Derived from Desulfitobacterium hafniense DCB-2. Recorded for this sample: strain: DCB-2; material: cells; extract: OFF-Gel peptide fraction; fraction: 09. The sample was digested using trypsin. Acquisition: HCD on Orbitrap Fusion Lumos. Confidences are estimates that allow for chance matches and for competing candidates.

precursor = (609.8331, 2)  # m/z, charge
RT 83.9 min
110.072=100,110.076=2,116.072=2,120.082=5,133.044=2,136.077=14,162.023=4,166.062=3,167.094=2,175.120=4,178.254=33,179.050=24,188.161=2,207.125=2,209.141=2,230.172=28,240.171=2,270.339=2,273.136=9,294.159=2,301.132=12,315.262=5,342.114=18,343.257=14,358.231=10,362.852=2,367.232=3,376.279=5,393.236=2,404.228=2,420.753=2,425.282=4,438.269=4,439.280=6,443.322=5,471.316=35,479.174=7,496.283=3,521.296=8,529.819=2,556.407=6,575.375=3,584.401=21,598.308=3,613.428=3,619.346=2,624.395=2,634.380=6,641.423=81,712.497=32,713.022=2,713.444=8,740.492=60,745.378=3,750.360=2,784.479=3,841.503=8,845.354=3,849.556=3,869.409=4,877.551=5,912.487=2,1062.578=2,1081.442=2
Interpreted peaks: 179.05 = y1 | 342.11 = y2 | 479.17 = y3 | 343.26 = b1 | 471.32 = b2 | 584.40 = b3 | 641.42 = b4 | 740.49 = b5 | 877.55 = b6 | 439.28 = b6++ | 624.40 = b4-NH3 | 315.26 = a1 | 443.32 = a2 | 556.41 = a3 | 613.43 = a4 | 712.50 = a5 | 849.56 = a6 | 273.14 = internal HY-CO | 294.16 = internal GVH | 301.13 = internal HY | 110.07 = H immonium | 133.04 = C(cam) immonium | 136.08 = Y immonium | 230.17 = tag ion
Peptide: (tmt)-LQLGVHYC(cam)
Estimated confidence: high
Alternative assignments: none in contention
Modified residues: a TMT 6/10/11-plex tag on the N-terminus and carbamidomethylation on C8
Elemental formula: C52[13C]4H88N13[15N]O14S
Calculated mass: 1217.6430 Da
Error: +7.1 ppm
Bonds covered: 7 of 7
Observed mass: 1217.652 Da
Residues whose order the peaks leave open: none